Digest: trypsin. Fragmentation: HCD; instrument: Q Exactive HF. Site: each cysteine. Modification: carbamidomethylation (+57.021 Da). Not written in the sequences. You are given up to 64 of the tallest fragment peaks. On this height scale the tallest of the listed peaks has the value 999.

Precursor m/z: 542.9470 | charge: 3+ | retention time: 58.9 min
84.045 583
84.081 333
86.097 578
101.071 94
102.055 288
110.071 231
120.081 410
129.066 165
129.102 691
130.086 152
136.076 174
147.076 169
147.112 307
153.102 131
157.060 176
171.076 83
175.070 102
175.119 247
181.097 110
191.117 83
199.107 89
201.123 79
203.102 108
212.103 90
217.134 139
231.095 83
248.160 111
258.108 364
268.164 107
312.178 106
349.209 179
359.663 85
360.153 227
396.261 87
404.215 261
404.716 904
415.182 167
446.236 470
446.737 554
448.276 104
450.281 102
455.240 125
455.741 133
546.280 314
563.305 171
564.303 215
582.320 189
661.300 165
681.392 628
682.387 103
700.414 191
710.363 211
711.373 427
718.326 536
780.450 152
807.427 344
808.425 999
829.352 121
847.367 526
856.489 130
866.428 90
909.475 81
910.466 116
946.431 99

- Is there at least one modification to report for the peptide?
  No, there is none to report.

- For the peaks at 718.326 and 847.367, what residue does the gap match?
  Peak-to-peak difference 129.041; matches glutamate (E), residue mass 129.043.

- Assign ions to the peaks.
  681.392: b7
84.045: imm E-H2O
86.097: imm L/I
446.737: b9-NH3++
718.326: y6
847.367: y7
120.081: imm F
84.081: imm K-NH3
546.280: y4
102.055: imm E
175.119: y1
110.071: imm H
564.303: b6-H2O
582.320: b6
415.182: y7-H2O++
661.300: y5
780.450: b8
829.352: y7-H2O
268.164: internal PAV
312.178: y2
946.431: y8
199.107: b4-NH3++
396.261: internal GIKP
359.663: y6++

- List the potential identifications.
  DGIKPAVVEGDSFHR (99%)

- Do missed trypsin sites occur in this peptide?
  Missed cleavages: none.

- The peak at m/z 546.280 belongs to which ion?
  Identity of m/z 546.280: y4 - the last 4 residues (SFHR), charge 1+.